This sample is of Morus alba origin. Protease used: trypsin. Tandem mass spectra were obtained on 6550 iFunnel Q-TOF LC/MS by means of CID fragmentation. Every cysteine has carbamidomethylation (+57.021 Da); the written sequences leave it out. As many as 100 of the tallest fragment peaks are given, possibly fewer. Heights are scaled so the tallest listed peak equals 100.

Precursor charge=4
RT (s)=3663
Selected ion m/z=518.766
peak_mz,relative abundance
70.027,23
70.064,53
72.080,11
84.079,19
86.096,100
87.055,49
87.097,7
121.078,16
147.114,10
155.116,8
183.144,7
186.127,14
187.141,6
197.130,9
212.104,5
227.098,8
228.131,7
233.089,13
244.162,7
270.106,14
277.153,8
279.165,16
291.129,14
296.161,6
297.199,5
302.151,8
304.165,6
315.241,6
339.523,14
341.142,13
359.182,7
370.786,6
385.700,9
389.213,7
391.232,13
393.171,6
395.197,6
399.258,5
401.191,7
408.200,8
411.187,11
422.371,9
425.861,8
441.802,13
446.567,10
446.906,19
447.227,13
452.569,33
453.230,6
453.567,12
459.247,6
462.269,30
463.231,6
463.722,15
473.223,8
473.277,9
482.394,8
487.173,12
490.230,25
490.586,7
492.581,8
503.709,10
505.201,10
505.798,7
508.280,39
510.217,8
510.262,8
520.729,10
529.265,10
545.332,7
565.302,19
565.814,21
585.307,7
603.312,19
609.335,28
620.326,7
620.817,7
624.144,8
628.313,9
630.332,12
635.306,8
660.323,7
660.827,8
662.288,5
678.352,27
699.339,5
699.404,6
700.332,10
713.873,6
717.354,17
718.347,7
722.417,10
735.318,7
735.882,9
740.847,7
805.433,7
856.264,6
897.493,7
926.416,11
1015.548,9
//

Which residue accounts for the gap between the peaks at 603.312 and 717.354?
The gap comes to 114.042. The residue that fits is asparagine (N), residue mass 114.043.

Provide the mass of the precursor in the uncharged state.
2071.035 Da [(m/z − 1.00728) × 4].

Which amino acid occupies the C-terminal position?
Lysine, written K.

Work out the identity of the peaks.
- 147.114: y1
- 545.332: y4
- 805.433: y6
- 1015.548: y8
- 508.280: y8 2+
- 565.302: y9 2+
- 678.352: y11 2+
- 452.569: y11 3+
- 490.586: y12 3+
- 490.230: b4
- 603.312: b5
- 717.354: b6
- 359.182: b6 2+
- 620.817: y10-H2O 2+
- 585.307: b5-H2O
- 699.339: b6-H2O
- 700.332: b6-NH3
- 926.416: b8-NH3
- 463.231: b8-H2O 2+
- 463.722: b8-NH3 2+
- 520.729: b9-NH3 2+
- 341.142: int NPE
- 70.064: immonium P
- 84.079: immonium K-NH3
- 86.096: immonium L/I
- 87.055: immonium N

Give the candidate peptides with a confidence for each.
KTMEINPENPIMEELRK (prob. 99%)